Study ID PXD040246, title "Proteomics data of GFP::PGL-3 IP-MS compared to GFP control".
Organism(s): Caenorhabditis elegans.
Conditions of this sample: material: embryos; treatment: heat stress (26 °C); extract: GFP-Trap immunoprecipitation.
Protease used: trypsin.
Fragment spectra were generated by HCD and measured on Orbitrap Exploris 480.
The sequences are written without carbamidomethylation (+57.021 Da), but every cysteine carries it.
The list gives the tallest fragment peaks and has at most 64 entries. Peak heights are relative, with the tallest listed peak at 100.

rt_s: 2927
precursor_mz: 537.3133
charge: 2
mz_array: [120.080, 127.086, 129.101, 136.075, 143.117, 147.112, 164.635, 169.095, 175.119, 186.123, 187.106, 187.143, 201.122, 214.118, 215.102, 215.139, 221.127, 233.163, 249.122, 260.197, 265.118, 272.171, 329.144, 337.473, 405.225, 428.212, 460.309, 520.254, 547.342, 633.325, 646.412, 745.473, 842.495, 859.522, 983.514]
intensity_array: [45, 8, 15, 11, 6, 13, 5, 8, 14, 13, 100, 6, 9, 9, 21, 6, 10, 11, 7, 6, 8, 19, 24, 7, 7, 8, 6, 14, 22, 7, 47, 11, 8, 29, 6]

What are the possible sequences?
{"DVNVVSSLLK": 0.99}

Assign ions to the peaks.
129.101 y1-H2O+, 147.112 y1+, 186.123 int VN-CO, 187.106 a2+, 201.122 int SL, 214.118 int VN, 215.102 b2+, 260.197 y2+, 329.144 b3+, 428.212 b4+, 460.309 y4+, 547.342 y5+, 646.412 y6+, 745.473 y7+, 842.495 y8-NH3+, 859.522 y8+